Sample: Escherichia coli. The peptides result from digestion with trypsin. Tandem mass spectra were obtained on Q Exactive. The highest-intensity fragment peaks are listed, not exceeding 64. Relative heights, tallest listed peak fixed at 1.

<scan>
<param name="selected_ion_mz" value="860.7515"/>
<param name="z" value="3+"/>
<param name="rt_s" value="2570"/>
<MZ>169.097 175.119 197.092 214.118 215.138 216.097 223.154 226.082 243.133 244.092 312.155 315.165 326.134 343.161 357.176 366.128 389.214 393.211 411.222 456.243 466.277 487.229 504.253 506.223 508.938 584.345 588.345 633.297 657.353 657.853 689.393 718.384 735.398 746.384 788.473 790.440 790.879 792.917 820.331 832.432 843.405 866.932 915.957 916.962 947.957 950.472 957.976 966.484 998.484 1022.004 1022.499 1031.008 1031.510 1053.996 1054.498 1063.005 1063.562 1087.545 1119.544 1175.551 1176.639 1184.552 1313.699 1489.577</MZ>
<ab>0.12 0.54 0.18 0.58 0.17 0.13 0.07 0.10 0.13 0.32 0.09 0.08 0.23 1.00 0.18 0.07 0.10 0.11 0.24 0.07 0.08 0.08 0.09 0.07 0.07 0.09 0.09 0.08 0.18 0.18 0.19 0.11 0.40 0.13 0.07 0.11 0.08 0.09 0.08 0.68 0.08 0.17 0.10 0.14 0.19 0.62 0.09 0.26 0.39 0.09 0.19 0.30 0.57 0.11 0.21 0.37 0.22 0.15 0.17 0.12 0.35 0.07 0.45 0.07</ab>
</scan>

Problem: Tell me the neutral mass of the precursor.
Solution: 2579.233 Da, calculated as (m/z − 1.00728) × 3.

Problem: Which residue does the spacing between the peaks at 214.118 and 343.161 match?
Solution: The difference is 129.043, which corresponds to glutamate (E), residue mass 129.043.

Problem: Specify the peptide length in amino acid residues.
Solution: 22 amino acid residues.

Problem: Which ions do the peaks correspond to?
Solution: y1+ 175.12, y3+ 389.21, y5+ 588.35, y6+ 689.39, y7+ 790.44, y8+ 950.47, y9+ 1063.56, y10+ 1176.64, y11+ 1313.70, y11++ 657.35, y13++ 735.40, y14++ 792.92, y16++ 947.96, y17++ 998.48, y18++ 1063.01, y19++ 1119.54, b2+ 214.12, b3+ 343.16, b4+ 456.24, y16-CH4SO++ 915.96, y17-CH4SO++ 966.48, y18-CH4SO++ 1031.01, y18-H2O++ 1054.00, y18-NH3++ 1054.50, y19-CH4SO++ 1087.55, y20-NH3++ 1175.55, b2-NH3+ 197.09, b3-NH3+ 326.13, a3+ 315.17, internal EI-CO 215.14, internal NE-CO 216.10, internal NE-H2O 226.08, internal EI 243.13, internal NE 244.09, internal NEI 357.18, y11++ iso1 657.85, y18-CH4SO++ iso1 1031.51

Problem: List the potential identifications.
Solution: VNEIETYM(ox)DGVHLIC(cam)TTAKVDR - 0.99

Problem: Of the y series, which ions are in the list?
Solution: y1, y3, y5, y6, y7, y8, y9, y10, y11, y13, y14, y16, y17, y18 and y19.

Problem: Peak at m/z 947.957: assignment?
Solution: m/z 947.957 = y16++; the last 16 residues (YMDGVHLICTTAKVDR), charge 2+.

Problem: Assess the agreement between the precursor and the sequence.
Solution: Theory gives m/z 860.7526; the error is then -1.3 ppm.